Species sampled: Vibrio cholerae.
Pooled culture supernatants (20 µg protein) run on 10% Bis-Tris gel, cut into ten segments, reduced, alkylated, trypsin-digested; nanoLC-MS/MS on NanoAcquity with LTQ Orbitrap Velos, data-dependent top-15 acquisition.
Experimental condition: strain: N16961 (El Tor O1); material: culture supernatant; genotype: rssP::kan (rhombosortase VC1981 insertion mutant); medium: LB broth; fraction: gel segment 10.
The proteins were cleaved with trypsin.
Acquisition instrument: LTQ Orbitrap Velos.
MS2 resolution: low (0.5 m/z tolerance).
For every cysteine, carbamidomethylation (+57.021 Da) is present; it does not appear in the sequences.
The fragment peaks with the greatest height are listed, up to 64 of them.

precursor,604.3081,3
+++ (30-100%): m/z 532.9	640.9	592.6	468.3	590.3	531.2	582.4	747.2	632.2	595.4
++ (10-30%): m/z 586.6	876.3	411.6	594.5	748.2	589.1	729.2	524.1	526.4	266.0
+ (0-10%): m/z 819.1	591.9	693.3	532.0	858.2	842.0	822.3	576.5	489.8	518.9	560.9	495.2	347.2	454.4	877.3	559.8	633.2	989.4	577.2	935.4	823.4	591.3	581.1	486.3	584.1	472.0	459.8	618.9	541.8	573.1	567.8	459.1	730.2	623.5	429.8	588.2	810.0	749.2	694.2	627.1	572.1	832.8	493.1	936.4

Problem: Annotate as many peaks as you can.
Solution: y4 = 531.2, y4(2+) = 266.0, y5 = 632.2, y6 = 747.2, y7 = 876.3, y8 = 989.4, y8(2+) = 495.2, y9(2+) = 559.8, y14(2+) = 842.0, b4 = 493.1, b6 = 693.3, b7 = 822.3, b7(2+) = 411.6, b8 = 935.4, b8(2+) = 468.3, b9(2+) = 532.9, b10(2+) = 590.3, b11(2+) = 640.9, b14(2+) = 819.1, y6-H2O = 729.2, b5-NH3 = 577.2, y4 isotope = 532.0, y5 isotope = 633.2, b6 isotope = 694.2, y6 isotope = 748.2, b7 isotope = 823.4, y7 isotope = 877.3, b8 isotope = 936.4

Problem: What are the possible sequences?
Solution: KINHTVELEDTPCVR, very high

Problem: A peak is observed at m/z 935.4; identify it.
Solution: m/z 935.4 represents b8, namely the first 8 residues (KINHTVEL), charge 1+.